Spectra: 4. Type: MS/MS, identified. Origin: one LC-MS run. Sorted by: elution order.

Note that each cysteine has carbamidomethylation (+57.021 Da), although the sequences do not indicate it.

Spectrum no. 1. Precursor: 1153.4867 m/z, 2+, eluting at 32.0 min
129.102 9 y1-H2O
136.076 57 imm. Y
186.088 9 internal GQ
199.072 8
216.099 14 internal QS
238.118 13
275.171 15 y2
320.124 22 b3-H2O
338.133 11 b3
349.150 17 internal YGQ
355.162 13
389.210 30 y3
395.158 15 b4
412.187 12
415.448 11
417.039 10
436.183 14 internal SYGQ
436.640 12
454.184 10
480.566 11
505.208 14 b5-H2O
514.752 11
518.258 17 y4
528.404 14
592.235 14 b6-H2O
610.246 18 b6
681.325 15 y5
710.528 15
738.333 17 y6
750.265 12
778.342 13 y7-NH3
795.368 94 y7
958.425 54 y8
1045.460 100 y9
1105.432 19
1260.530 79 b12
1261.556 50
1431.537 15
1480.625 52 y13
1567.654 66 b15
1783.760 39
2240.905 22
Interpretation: SSYGQSQSGYSQSYGGYENQK via the M+1 peak (90%)
Modified residues: none

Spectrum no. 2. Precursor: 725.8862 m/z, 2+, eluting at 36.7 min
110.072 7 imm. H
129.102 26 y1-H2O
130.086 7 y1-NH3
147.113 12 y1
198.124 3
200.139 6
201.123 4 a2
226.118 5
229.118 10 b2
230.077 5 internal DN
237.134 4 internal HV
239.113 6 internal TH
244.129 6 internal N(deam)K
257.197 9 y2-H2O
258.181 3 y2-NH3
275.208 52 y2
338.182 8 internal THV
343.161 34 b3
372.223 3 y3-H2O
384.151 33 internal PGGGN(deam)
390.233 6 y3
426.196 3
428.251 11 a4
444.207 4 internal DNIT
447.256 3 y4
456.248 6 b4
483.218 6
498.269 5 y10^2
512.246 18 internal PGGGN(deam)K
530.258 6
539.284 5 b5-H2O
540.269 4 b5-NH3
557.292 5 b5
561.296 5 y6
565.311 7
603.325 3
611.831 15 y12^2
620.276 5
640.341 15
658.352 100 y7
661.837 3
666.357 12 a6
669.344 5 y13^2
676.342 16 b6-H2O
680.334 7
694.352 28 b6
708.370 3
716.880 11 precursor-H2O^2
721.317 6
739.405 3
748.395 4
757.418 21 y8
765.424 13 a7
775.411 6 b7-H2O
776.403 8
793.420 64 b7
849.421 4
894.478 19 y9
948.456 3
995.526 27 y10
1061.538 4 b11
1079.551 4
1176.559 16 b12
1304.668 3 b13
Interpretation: LDNITHVPGGGN(deam)KK (99%)
Modified residues: deamidation on N12
Precursor error: +0.2 ppm

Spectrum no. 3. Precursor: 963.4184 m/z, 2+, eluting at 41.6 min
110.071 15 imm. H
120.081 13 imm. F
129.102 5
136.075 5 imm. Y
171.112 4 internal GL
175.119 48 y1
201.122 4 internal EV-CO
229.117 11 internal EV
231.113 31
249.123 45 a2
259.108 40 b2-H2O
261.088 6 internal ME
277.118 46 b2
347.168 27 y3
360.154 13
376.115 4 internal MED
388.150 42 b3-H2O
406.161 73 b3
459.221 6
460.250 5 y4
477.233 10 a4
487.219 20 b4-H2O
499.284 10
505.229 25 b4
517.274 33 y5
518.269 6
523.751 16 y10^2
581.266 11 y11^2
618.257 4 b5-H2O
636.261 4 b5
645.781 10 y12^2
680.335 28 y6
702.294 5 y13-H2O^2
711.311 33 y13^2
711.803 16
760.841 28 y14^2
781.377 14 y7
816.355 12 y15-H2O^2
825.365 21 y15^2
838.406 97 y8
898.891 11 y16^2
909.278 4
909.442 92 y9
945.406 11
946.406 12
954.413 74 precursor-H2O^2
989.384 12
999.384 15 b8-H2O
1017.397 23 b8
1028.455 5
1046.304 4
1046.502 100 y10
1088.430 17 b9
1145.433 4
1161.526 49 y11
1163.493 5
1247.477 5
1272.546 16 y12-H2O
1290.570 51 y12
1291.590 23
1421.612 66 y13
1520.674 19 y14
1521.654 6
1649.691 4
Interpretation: EFEVMEDHAGTYGLGDR (99%)
Modified residues: none
Precursor error: -2.0 ppm

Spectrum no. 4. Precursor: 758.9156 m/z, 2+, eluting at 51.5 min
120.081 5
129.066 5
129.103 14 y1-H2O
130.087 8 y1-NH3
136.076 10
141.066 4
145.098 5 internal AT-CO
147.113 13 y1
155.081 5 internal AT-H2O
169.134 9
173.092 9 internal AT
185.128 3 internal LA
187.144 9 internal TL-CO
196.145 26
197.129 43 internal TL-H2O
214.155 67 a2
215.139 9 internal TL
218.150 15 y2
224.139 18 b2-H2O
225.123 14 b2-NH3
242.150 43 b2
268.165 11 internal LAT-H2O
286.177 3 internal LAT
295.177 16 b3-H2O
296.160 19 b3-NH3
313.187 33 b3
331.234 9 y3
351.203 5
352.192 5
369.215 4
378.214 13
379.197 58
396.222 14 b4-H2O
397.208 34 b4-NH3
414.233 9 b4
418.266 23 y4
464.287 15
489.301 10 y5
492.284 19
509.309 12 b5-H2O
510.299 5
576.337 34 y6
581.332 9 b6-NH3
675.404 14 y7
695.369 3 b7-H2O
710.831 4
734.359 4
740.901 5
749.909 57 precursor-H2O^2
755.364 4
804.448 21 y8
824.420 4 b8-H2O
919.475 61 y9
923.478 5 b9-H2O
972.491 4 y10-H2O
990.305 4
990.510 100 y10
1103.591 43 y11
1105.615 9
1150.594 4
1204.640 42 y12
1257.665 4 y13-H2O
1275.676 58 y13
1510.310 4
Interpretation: QLATLADEVSASLAK (99%)
Modified residues: none
Precursor error: +1.5 ppm

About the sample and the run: This sample is of Homo sapiens origin. Frag. method: HCD.